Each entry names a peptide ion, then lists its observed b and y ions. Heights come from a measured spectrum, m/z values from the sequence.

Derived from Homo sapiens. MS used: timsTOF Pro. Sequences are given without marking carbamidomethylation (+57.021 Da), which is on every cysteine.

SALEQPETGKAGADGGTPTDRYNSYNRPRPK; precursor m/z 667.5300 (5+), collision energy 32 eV
<peak mz="244.17" i="32"/> = y2
<peak mz="272.16" i="100"/> = b3
<peak mz="401.20" i="69"/> = b4
<peak mz="497.32" i="55"/> = y4
<peak mz="529.26" i="60"/> = b5
<peak mz="725.89" i="67"/> = y11^2
<peak mz="755.36" i="47"/> = b7
<peak mz="1111.54" i="91"/> = y20^2
<peak mz="1147.06" i="67"/> = y21^2

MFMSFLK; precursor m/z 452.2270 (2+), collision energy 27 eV
<peak mz="260.20" i="17"/> = y2
<peak mz="279.12" i="51"/> = b2
<peak mz="407.27" i="41"/> = y3
<peak mz="410.16" i="18"/> = b3
<peak mz="494.30" i="43"/> = y4
<peak mz="625.34" i="100"/> = y5
<peak mz="772.41" i="31"/> = y6

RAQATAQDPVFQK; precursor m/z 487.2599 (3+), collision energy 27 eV
<peak mz="264.65" i="37"/> = b5^2
<peak mz="275.17" i="35"/> = y2
<peak mz="309.68" i="29"/> = y5^2
<peak mz="356.20" i="41"/> = b3
<peak mz="422.24" i="100"/> = y3
<peak mz="427.24" i="68"/> = b4
<peak mz="521.31" i="21"/> = y4
<peak mz="528.29" i="67"/> = b5
<peak mz="593.30" i="47"/> = b11^2
<peak mz="599.33" i="59"/> = b6
<peak mz="616.82" i="7"/> = y11^2
<peak mz="618.36" i="87"/> = y5
<peak mz="727.38" i="17"/> = b7
<peak mz="733.39" i="53"/> = y6
<peak mz="842.41" i="26"/> = b8
<peak mz="932.48" i="23"/> = y8